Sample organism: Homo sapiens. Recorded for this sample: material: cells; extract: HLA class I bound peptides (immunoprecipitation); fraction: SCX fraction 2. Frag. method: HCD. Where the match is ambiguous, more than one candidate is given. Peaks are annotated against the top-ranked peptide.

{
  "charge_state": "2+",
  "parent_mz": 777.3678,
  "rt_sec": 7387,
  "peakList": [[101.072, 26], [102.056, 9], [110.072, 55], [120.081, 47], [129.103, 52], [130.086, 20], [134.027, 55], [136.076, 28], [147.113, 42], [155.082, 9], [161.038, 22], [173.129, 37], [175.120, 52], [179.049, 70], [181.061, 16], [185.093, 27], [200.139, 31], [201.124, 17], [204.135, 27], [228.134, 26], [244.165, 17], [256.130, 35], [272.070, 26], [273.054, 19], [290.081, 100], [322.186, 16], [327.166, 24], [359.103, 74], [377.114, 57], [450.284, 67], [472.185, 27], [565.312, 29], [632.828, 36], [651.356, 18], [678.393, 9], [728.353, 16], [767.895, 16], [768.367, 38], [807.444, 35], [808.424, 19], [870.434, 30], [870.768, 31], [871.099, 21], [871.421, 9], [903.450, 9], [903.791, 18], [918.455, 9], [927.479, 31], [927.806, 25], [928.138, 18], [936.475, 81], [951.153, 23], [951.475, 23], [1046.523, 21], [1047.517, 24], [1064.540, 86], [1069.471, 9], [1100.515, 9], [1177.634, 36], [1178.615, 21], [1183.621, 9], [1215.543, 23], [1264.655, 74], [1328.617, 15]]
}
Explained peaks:
y1 147.113
y3 450.284
y4 565.312
y5 678.393
y6 807.444
y7 936.475
y8 1064.540
y9 1177.634
y10 1264.655
y10^2 632.828
b2 290.081
b3 377.114
y1-H2O 129.103
y1-NH3 130.086
y8-H2O 1046.523
y8-NH3 1047.517
b2-H2O 272.070
b2-NH3 273.054
b3-H2O 359.103
b4-H2O 472.185
precursor-H2O^2 768.367
SL-CO internal 173.129
SL internal 201.124
imm(Q) 101.072
imm(E) 102.056
imm(F) 120.081
Sequence: C(+57.02)Q(+0.98)SLQEELDFRK
Posterior probability: 0.99
Modifications: carbamidomethylation on C1 and deamidation on Q2 | Chemical formula: C65H104N18O24S | Monoisotopic mass: 1552.7192 Da | Precursor error: +1.2 ppm | Share of listed intensity explained: 54% | Species: Homo sapiens | Measured neutral mass: 1552.721 Da | Order taken from the database: C1-Q2, F10-R11